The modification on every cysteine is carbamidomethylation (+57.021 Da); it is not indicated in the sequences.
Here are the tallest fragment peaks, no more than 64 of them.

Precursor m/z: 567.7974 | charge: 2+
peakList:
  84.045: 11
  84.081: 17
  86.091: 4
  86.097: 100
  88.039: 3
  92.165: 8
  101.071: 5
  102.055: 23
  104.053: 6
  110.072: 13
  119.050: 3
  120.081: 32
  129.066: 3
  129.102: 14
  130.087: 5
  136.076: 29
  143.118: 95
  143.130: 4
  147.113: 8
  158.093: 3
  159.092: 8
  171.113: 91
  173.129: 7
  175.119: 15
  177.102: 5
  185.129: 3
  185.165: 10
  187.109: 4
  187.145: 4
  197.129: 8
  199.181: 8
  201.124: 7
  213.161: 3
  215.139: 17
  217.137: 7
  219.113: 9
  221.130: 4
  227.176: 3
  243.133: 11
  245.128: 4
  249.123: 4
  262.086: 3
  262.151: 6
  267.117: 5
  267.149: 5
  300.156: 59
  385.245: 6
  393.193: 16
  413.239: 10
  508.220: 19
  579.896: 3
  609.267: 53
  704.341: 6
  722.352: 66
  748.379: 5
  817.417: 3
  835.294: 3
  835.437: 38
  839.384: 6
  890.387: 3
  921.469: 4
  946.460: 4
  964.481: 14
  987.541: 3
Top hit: GLEILTDMSR
Conf.: near certain
Alternatives: none in contention
Chemical formula: C47H83N13O17S | Precursor mass error: +4.6 ppm | Intensity explained: 73% | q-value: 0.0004 | Species: Mus musculus | Stretches of unproven order: G1-L2
Marked peaks: 175.12 y1 | 262.15 y2 | 393.19 y3 | 508.22 y4 | 609.27 y5 | 722.35 y6 | 835.44 y7 | 964.48 y8 | 171.11 b2 | 300.16 b3 | 413.24 b4 | 158.09 y1-17 | 245.13 y2-17 | 704.34 y6-18 | 946.46 y8-18 | 143.12 a2 | 385.25 a4 | 187.15 int LT-28 | 197.13 int LT-18 | 199.18 int IL-28 | 215.14 int LT | 227.18 int IL | 243.13 int LE | 84.05 E-18 immonium | 86.10 L/I immonium | 88.04 D immonium | 102.06 E immonium | 104.05 M immonium

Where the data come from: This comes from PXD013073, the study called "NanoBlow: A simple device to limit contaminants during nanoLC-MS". organism=Mus musculus. Sample conditions: material: brain tryptic digest; dose: 100 ng peptide injected. Protease for the digest: trypsin. Recorded with HCD fragmentation (instrument: Q Exactive).